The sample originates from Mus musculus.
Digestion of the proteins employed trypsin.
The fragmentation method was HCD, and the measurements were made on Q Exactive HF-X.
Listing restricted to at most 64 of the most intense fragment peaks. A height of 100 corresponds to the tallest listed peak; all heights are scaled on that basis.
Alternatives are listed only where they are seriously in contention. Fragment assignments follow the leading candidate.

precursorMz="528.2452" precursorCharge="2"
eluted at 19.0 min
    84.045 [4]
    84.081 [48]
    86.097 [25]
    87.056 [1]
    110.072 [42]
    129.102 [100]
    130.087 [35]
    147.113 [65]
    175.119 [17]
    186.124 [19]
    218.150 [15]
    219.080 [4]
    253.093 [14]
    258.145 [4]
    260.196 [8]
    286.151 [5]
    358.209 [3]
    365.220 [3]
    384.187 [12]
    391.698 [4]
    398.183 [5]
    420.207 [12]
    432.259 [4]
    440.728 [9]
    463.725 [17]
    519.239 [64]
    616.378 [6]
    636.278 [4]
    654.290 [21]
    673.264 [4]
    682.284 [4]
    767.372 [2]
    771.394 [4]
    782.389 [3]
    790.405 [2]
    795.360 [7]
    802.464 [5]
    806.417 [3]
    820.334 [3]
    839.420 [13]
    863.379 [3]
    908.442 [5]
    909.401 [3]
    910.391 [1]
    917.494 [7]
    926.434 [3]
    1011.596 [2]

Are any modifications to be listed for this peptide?
No modifications to list.

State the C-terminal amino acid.
Lysine, written K.

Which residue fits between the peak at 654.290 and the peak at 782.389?
The two peaks differ by 128.099; this matches lysine (K), residue mass 128.095.

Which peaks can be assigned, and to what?
y1 (147.11), y2 (218.15), y3 (365.22), y6 (654.29), y7 (782.39), y7²⁺ (391.70), y8 (839.42), y8²⁺ (420.21), y9 (926.43), y9²⁺ (463.73), y1-H2O (129.10), y1-NH3 (130.09), y6-H2O (636.28), y9-H2O (908.44), b4-H2O (384.19), b7-H2O (673.26), b8-H2O (820.33), p-H2O²⁺ (519.24), internal GK (186.12), internal KE (258.15), immonium E-H2O (84.05), immonium K-NH3 (84.08)

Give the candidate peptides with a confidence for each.
#1 ESGKEGCFAK (prob. 99%)

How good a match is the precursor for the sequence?
The mass error is +0.5 ppm, as the calculated m/z is 528.2449.

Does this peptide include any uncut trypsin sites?
1, on the C-terminal side of K4.

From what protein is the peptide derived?
Pumilio homolog 3 (Pum3, Q8BKS9), residues 569 to 578.